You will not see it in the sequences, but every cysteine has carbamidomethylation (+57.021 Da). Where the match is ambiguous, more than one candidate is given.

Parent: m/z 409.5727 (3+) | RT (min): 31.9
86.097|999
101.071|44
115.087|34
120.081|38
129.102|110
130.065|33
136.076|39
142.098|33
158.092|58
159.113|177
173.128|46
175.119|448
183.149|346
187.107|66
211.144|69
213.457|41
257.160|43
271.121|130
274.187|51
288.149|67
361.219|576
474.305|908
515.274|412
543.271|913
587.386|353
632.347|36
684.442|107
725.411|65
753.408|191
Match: MRPSAPLLSVR 99%
Mods: none
Molecular formula: C53H95N17O14S
Matched intensity: 93%
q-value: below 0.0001
Neutral mass: 1225.696 Da
Fragment ions: 175.119 y1; 274.187 y2; 361.219 y3; 474.305 y4; 587.386 y5; 684.442 y6; 288.149 b2; 543.271 b5; 753.408 b7; 158.092 y1-NH3; 257.160 y2-NH3; 271.121 b2-NH3; 515.274 a5; 725.411 a7; 159.113 internal SV-CO; 183.149 internal PL-CO; 187.107 internal SV; 211.144 internal PL; 86.097 imm. L/I

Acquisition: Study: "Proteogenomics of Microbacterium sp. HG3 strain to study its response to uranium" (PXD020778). Sampled organism(s): Microbacterium sp. The sample: strain: HG3. The protease here was trypsin. Spectrometer: Q Exactive HF.